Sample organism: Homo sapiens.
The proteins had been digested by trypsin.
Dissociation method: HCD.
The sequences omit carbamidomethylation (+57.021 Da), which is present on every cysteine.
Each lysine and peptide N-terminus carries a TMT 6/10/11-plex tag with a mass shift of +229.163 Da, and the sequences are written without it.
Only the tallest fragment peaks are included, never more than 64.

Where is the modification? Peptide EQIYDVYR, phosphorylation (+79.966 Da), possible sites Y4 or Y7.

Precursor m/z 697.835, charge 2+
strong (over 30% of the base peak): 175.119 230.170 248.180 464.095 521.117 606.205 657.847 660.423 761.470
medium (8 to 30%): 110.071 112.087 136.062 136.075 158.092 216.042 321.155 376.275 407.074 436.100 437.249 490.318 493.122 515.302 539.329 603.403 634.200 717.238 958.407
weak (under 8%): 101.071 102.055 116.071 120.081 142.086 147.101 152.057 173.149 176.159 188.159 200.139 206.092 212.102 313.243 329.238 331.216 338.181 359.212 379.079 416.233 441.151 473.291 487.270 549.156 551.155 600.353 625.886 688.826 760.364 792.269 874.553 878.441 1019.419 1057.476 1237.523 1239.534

The fragment evidence, y2 at 338.181, y3 at 437.249 and b5 at 958.407, agrees with Y4 but not with Y7. The site is Y4, that is, EQIY[Phospho]DVYR.

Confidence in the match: 0.90
Fragment assignments: 101.071 -> imm Q, 102.055 -> imm E, 112.087 -> imm R-NH3, 136.075 -> imm Y, 158.092 -> y1-NH3, 175.119 -> y1, 216.042 -> imm Y(ph), 230.170 -> whole tag, 321.155 -> y2-NH3, 331.216 -> a1, 338.181 -> y2, 359.212 -> b1, 437.249 -> y3, 487.270 -> b2, 600.353 -> b3, 688.826 -> p-H2O++, 958.407 -> b5, 1019.419 -> y7-NH3, 1057.476 -> b6